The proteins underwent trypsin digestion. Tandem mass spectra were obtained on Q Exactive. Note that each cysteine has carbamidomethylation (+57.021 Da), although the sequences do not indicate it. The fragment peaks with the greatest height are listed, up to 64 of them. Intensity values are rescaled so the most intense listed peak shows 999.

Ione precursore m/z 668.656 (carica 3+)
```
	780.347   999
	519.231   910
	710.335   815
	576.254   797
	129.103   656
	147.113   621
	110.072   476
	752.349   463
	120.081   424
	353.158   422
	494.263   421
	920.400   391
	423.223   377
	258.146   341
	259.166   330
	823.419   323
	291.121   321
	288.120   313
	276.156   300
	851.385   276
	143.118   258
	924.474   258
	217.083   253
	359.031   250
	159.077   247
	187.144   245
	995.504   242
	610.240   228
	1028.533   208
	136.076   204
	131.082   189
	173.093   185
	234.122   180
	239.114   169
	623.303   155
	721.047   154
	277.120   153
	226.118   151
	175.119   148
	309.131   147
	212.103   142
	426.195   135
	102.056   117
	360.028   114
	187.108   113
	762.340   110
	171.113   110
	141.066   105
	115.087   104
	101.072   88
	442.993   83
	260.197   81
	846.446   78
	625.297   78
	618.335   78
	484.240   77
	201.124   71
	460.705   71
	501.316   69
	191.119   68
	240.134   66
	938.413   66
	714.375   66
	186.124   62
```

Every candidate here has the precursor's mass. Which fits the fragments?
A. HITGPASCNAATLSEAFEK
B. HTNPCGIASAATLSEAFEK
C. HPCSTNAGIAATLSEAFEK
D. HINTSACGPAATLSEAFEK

Answer: B

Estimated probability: 99%
Peak identities: b7 (780.347), y6 (710.335), y1-H2O (129.103), y1 (147.113), Imm-H (110.072), a7 (752.349), Imm-F (120.081), b3 (353.158), y4 (494.263), b9-H2O (920.400), y3 (423.223), y2-H2O (258.146), y7 (823.419), int. SEA (288.120), y2 (276.156), b8 (851.385), int. GI-CO (143.118), y8 (924.474), int. SE (217.083), int. AS (159.077), y9 (995.504), b5 (610.240), int. AS-CO (131.082), int. AT (173.093), b2 (239.114), y5 (623.303), int. FE (277.120), int. NP (212.103), b8^2+ (426.195), Imm-E (102.056), b7-H2O (762.340), int. GI (171.113), int. AS-H2O (141.066), int. LS (201.124), b9-H2O^2+ (460.705), b9 (938.413)